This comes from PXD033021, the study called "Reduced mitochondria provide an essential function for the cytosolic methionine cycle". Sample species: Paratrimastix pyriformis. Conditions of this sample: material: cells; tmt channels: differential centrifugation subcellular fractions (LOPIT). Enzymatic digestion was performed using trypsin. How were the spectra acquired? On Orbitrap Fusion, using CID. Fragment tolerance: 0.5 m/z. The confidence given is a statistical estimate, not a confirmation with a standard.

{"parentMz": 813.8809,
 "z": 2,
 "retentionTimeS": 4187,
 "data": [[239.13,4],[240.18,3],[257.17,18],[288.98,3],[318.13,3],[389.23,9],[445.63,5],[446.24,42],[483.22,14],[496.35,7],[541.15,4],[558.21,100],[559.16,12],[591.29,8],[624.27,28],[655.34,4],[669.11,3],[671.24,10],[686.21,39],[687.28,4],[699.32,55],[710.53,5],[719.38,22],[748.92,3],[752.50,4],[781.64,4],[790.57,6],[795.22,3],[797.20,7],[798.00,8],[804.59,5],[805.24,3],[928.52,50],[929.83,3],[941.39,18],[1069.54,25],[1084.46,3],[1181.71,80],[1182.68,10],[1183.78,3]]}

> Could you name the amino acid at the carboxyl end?
That is arginine (R).

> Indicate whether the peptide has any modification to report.
Yes; acetylation on the N-terminus and oxidation on M1.

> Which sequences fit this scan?
[+42.0106]-M[+15.9949]QQPGVIEQPGDNR (99%)

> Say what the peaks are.
| m/z | ion |
|---|---|
| 288.98 | y2+ |
| 318.13 | b2+ |
| 446.24 | b3+ |
| 541.15 | y5-NH3+ |
| 558.21 | y5+ |
| 559.16 | y5+ 13C |
| 591.29 | y11++ |
| 655.34 | y12++ |
| 671.24 | a6+ |
| 686.21 | y6+ |
| 687.28 | y6+ 13C |
| 699.32 | b6+ |
| 710.53 | y13-H2O++ |
| 719.38 | y13++ |
| 928.52 | y8+ |
| 941.39 | b8+ |
| 1069.54 | b9+ |
| 1084.46 | y10+ |
| 1181.71 | y11+ |
| 1182.68 | y11+ 13C |

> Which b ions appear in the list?
b2, b3, b6, b8 and b9.

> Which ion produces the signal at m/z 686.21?
It is y6+ at m/z 686.21: the last 6 residues (QPGDNR), charge 1+.

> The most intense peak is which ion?
The peak at m/z 558.21 is y5+: the last 5 residues (PGDNR), charge 1+.

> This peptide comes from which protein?
Uncharacterized protein (PAPYR_6925, A0ABQ8UGQ5), residues 1 to 14.